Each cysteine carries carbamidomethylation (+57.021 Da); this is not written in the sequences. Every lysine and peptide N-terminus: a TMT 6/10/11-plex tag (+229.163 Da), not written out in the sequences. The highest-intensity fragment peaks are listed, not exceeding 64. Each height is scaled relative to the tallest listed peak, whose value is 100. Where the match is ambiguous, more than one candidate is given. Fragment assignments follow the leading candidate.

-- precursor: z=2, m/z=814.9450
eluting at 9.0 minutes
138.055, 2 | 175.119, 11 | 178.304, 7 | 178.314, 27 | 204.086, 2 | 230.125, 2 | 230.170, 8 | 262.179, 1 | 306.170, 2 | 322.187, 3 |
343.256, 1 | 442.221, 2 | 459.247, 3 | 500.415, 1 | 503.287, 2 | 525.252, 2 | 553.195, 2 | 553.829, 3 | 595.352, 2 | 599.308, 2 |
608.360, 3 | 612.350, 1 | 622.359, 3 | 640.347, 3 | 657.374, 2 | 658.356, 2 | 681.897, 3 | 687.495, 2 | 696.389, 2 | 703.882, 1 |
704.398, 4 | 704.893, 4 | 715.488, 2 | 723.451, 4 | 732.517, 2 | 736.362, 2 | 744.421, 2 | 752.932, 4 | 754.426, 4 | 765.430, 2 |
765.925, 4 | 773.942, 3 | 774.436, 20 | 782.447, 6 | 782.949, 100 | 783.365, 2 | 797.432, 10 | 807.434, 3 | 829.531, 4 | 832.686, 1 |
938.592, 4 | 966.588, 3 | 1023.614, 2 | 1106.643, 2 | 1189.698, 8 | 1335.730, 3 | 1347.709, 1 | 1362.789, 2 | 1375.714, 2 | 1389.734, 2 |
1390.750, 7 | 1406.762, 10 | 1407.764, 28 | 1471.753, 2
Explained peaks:
175.119 → y1
230.170 → intact tag
322.187 → y2
442.221 → y3-NH3
459.247 → y3
599.308 → y5-CH4SO
687.495 → a2
715.488 → b2
736.362 → y6-CH4SO
782.949 → precursor-CH4SO²⁺
829.531 → b3
938.592 → a4
966.588 → b4
1023.614 → b5
1106.643 → b6-CH4SO
Possible identities:
  QKNHGM(ox)HFR: 90%
PTMs: oxidation on M6
Calculated monoisotopic mass: 1627.8771 Da
Precursor mass error: -1.0 ppm
Explained intensity: 41%
Cleavages seen: 7 of 8
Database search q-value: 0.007
From protein: Ribulose bisphosphate carboxylase large chain (rbcL, O03042)
Protein positions: 304-312
Order taken from the database: Q1-K2

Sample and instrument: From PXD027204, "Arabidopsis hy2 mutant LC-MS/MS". Organism(s): Arabidopsis thaliana. Recorded for this sample: strain: Col-4; material: seedlings; genotype: wild type; medium: half-strength Murashige and Skoog, 1% sucrose, agar; fraction: 5. Digestion protease: trypsin. Spectra were recorded on Orbitrap Fusion Lumos using HCD fragmentation.